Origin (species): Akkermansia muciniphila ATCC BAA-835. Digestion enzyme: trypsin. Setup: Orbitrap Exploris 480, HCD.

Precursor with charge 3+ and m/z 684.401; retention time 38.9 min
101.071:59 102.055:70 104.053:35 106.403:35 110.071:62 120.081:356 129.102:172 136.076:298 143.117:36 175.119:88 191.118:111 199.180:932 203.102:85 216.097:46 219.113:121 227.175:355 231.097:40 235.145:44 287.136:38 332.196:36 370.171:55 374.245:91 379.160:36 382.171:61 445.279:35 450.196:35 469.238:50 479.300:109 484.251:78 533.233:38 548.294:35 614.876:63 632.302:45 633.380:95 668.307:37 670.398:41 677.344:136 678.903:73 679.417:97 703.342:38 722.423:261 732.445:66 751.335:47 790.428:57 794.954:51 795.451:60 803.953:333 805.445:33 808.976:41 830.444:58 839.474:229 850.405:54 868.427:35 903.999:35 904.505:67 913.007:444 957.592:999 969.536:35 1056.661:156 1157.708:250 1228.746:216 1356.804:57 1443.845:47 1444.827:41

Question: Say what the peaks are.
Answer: 101.071 [imm Q]; 104.053 [imm M]; 120.081 [imm F]; 136.076 [imm Y]; 175.119 [y1+]; 191.118 [internal FA-CO]; 199.180 [a2+]; 216.097 [internal SQ]; 219.113 [internal FA]; 227.175 [b2+]; 287.136 [internal SQA]; 332.196 [internal IFA]; 374.245 [b3+]; 379.160 [internal YSQ]; 445.279 [b4+]; 450.196 [internal AYSQ]; 479.300 [y8++]; 614.876 [y11++]; 633.380 [y5+]; 670.398 [y12-NH3++]; 678.903 [y12++]; 722.423 [y13++]; 732.445 [y6+]; 794.954 [y14-H2O++]; 795.451 [y14-H2O++ isotope]; 803.953 [y14++]; 839.474 [y15++]; 903.999 [y16-H2O++]; 904.505 [y16-H2O++ isotope]; 913.007 [y16++]; 957.592 [y8+]; 1056.661 [y9+]; 1157.708 [y10+]; 1228.746 [y11+]; 1356.804 [y12+]; 1443.845 [y13+]

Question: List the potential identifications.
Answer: LIFAYSQATVPKVTLIMR
Est. probability: 0.90

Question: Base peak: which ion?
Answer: m/z 957.592 is y8+: the last 8 residues (PKVTLIMR), charge 1+.

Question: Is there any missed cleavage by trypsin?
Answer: Uncut after K12; total 1.